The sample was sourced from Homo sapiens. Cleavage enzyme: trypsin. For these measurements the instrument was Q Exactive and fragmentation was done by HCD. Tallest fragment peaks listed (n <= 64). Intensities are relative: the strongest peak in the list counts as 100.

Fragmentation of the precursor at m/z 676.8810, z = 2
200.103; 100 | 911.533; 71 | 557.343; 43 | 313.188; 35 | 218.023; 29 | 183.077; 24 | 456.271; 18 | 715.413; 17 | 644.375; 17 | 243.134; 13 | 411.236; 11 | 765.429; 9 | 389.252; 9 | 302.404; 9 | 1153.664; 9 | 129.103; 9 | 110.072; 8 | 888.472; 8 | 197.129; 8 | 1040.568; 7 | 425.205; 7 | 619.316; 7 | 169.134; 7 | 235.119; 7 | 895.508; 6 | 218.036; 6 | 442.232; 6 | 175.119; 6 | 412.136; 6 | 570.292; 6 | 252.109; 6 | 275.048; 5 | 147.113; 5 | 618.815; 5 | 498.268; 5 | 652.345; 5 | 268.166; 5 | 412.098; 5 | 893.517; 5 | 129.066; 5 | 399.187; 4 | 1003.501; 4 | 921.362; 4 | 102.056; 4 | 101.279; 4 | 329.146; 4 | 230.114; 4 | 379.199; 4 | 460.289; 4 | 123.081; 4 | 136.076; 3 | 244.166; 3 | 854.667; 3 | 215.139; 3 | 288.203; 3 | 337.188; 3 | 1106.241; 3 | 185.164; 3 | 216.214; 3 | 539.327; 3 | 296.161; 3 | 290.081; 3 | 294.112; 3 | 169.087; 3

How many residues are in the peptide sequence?
12 residues in total.

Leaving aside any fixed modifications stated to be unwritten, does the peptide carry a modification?
Yes. Modification list: a diglycine remnant of ubiquitin on K11.

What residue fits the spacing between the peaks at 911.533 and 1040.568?
The difference is 129.035, which corresponds to glutamate (E), residue mass 129.043.

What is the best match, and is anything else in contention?
AQLEPVASPAK(+114.04)K
Conf.: 99%
Lower-ranked matches: none in contention

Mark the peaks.
  147.113 y(1)+
  389.252 y(2)+
  460.289 y(3)+
  557.343 y(4)+
  644.375 y(5)+
  715.413 y(6)+
  911.533 y(8)+
  456.271 y(8)++
  1040.568 y(9)+
  1153.664 y(10)+
  200.103 b(2)+
  313.188 b(3)+
  442.232 b(4)+
  129.103 y(1)-H2O+
  893.517 y(8)-H2O+
  183.077 b(2)-NH3+
  296.161 b(3)-NH3+
  425.205 b(4)-NH3+
  169.134 internal PV-CO
  197.129 internal PV
  215.139 internal LE-CO
  243.134 internal LE
  268.166 internal PVA
  411.236 internal PAK(+114.04)
  498.268 internal SPAK(+114.04)
  102.056 immonium E

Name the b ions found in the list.
b2, b3 and b4.